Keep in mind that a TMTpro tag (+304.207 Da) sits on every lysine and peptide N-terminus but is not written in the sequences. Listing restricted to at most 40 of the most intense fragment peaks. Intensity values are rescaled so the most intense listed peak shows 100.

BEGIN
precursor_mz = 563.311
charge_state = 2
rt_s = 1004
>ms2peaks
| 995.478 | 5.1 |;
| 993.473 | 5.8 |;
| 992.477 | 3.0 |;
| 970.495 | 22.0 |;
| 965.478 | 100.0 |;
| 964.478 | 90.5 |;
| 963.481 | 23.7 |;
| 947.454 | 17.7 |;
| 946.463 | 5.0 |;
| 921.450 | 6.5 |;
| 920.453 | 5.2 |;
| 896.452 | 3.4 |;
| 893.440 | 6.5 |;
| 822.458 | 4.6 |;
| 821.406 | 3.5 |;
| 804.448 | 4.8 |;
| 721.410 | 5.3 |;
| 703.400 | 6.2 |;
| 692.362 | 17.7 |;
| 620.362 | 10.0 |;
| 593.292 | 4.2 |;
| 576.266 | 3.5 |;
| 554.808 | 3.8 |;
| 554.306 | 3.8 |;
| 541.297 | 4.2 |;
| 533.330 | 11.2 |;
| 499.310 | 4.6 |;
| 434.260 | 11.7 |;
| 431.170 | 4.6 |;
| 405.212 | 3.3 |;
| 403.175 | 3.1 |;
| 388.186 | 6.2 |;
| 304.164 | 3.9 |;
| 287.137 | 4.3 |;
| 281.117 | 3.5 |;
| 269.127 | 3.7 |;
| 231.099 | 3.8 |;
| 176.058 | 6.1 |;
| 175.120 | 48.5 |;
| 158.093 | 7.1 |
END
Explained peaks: 158.093 -> y1-NH3; 175.120 -> y1; 287.137 -> y2-NH3; 304.164 -> y2; 388.186 -> y3-NH3; 405.212 -> y3; 434.260 -> b1; 533.330 -> b2; 554.306 -> precursor-H2O 2+; 554.808 -> precursor-H2O 2+ isotope; 576.266 -> y5-NH3; 593.292 -> y5; 620.362 -> b3; 692.362 -> y6; 703.400 -> b4-H2O; 721.410 -> b4; 804.448 -> b5-H2O; 822.458 -> b5
Leading candidate: EVSTTER (confidence 0.99)
Modified residues: only the fixed ones
Chemical formula: C40[13C]7H81N11[15N]2O18
Cleavages seen: 6 of 6
From protein: FERM, ARHGEF and pleckstrin domain-containing protein 1 (Farp1, F8VPU2)
Species: Mus musculus

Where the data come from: The sample was obtained from Mus musculus. Digestion was done with trypsin. MS2 spectra: HCD, acquired on Orbitrap Exploris 480.